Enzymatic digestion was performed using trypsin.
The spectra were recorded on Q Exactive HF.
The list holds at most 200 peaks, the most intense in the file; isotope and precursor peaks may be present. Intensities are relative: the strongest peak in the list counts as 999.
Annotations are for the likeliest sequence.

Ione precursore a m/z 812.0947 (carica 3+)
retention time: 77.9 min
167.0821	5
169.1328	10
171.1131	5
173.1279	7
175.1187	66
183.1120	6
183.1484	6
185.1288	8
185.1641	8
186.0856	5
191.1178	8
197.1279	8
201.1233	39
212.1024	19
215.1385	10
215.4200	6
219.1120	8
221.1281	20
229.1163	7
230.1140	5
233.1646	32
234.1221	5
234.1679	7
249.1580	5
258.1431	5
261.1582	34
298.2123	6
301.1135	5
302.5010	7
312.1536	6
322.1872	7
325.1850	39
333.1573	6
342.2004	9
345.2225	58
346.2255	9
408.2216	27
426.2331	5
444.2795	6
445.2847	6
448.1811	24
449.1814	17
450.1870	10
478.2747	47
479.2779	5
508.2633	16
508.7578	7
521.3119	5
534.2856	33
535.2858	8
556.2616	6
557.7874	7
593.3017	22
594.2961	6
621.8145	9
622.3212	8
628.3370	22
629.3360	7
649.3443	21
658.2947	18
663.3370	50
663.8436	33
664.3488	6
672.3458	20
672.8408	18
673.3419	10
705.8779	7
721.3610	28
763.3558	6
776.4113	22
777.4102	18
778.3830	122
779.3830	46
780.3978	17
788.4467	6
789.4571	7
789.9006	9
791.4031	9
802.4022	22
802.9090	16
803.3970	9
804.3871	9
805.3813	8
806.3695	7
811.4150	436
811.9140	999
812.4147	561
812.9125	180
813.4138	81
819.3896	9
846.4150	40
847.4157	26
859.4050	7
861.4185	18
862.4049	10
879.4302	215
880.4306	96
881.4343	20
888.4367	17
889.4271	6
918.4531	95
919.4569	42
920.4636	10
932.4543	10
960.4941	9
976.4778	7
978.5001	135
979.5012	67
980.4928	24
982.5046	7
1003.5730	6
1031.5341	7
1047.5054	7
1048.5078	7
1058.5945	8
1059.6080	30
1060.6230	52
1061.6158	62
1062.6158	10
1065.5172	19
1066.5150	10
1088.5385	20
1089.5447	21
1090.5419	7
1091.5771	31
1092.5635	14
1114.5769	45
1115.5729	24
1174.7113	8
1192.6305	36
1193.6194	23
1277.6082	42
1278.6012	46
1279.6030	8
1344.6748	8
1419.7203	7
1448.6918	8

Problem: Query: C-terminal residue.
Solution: Arginine (R)

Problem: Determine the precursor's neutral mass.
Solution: Neutral mass: 2433.262 Da; formula: (m/z − 1.00728) × 3.

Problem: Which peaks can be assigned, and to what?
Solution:
mz,ion
175.1187,y1 +R
322.1872,y2 +F
478.2747,y4 +GV
593.3017,y5 +D
721.3610,y6 +Q
778.3830,y7 +G
879.4302,y8 +T
978.5001,y9 +V
1091.5771,y10 +L
1192.6305,y11 +T
261.1582,b2 +IF
819.3896,b7
918.4531,b8 +V
508.2633,b9^2 +P
1114.5769,b10 +V
557.7874,b10^2
621.8145,b11^2 +Q
672.3458,b12^2 +T
861.4185,y8-18
862.4049,y8-17
960.4941,y9-18
663.3370,b12-18^2
233.1646,a2
169.1328,int(VP-28)
173.1279,int(VT-28)
183.1120,int(VT-18)
186.0856,int(GQ)
197.1279,int(VP)
201.1233,int(VT)
212.1024,int(QT-18)
215.1385,int(TL)
229.1163,int(EV)
230.1140,int(QT)
258.1431,int(KE)
301.1135,int(GQD)
325.1850,int(PVQ)
426.2331,int(PVQT)
234.1679,a2 13C
479.2779,y4 13C
622.3212,b11^2 13C
663.8436,b12-18^2 13C
664.3488,b12-18^2 13C2
779.3830,y7 13C
880.4306,y8 13C
881.4343,y8 13C2
919.4569,b8 13C
920.4636,b8 13C2
979.5012,y9 13C
1115.5729,b10 13C

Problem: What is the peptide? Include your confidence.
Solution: IFGEDKEVPVQTLVTGQDGVFR (99%)

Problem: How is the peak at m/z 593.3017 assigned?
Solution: Assignment for m/z 593.3017: y5, i.e. the last 5 residues (DGVFR), charge 1+.

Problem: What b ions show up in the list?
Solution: b2, b7, b8, b9, b10, b11 and b12.

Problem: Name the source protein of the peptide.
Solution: Nodal modulator 1 (100118729, A0A7M7H8G7), residues 767 to 788.

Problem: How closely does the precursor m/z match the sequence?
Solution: A theoretical m/z of 812.0919 puts the error at +3.4 ppm.